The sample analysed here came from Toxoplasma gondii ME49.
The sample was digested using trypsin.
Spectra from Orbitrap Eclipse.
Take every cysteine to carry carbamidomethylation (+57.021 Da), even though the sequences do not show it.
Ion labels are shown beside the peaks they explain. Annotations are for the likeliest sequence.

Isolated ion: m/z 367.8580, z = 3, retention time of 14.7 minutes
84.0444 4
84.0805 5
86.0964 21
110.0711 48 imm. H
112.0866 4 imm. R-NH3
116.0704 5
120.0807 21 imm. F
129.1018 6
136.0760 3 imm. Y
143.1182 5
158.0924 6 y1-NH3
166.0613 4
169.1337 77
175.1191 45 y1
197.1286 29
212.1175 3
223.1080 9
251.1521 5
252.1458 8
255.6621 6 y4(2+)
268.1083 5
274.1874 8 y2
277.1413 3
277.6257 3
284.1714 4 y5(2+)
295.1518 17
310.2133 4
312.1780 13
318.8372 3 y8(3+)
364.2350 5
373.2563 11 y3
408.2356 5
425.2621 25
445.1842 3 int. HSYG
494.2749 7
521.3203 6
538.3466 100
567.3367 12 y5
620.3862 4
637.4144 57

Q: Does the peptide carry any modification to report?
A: No, there is none to report.

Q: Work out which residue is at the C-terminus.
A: R (arginine).

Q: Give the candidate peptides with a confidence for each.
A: FHSYGHVVR
Conf.: 0.99
Other contenders: none